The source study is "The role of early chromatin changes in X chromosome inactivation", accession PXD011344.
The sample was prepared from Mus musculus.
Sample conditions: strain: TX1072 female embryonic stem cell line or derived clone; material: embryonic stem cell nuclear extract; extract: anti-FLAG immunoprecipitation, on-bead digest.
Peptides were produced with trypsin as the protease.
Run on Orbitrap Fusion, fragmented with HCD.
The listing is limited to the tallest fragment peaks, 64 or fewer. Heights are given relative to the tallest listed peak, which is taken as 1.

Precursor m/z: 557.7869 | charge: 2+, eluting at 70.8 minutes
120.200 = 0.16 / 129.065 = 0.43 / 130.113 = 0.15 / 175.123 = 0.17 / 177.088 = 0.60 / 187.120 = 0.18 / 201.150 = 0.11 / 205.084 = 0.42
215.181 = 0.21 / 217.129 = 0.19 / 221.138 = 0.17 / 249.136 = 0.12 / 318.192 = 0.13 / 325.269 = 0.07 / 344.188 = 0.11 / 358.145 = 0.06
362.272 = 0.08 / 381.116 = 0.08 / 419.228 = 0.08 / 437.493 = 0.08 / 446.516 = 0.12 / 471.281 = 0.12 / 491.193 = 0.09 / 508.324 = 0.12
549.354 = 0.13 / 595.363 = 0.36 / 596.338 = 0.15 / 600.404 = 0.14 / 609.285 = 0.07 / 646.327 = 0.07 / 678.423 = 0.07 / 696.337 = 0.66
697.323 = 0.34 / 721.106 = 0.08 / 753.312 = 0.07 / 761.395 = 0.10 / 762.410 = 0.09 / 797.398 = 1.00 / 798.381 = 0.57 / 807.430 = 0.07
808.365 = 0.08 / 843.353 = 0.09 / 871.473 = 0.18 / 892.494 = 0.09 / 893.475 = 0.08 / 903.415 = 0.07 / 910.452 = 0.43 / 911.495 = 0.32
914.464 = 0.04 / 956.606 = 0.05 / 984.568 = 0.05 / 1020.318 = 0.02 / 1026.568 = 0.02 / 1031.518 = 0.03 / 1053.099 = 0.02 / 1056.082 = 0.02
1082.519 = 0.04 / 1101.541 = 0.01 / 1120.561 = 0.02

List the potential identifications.
#1 GFLTTSFWR, 0.99

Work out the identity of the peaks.
y1 at 175.123 | b3 at 318.192 | b4 at 419.228 | y5 at 696.337 | y6 at 797.398 | y7-H2O at 892.494 | y7-NH3 at 893.475 | y7 at 910.452

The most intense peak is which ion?
m/z 797.398 = y6; the last 6 residues (TTSFWR), charge 1+.

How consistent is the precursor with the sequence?
The calculated m/z comes out at 557.7876, for an error of -1.3 ppm.

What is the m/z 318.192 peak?
mz=318.192; ion=b3; description=the first 3 residues (GFL), charge 1+